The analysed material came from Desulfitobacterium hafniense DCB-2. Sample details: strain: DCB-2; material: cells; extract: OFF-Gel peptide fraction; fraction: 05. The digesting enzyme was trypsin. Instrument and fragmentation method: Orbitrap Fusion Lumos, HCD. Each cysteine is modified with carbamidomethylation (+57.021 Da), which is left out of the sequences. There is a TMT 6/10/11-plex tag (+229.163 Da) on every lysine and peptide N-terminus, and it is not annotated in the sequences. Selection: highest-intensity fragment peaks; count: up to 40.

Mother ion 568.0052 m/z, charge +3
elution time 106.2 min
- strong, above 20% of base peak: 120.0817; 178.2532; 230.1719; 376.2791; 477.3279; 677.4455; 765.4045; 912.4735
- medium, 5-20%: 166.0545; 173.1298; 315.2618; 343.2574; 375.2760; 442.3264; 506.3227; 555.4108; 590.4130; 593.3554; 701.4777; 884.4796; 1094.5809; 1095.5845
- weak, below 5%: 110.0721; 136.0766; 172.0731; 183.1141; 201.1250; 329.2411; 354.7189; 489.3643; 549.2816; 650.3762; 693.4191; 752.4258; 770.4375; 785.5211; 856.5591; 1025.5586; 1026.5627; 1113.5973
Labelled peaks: b5 at 765.4045; y2 at 477.3279; immonium F at 120.0817; y1 at 376.2791; b6 at 912.4735; y4 at 677.4455; tag ion at 230.1719; b1 at 343.2574; y3 at 590.4130; internal LS-CO at 173.1298; b2 at 506.3227; a6 at 884.4796; b8-H2O 13C at 1095.5845; b8-H2O at 1094.5809; a1 at 315.2618; b3 at 593.3554; immonium Y at 136.0766; b4 at 650.3762; internal LS at 201.1250; internal LS-H2O at 183.1141; b7 at 1025.5586
Proposed sequence: IYSGDFLSITK - 0.99
Calculated monoisotopic mass: 1700.9755 Da
Precursor mass error: +10.7 ppm
Matched intensity: 82%
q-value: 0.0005
From protein: Metal-dependent carboxypeptidase (Dhaf_2889, B8FXJ3)
Species: Desulfitobacterium hafniense
Measured neutral mass: 1700.994 Da
Residues whose order the peaks leave open: none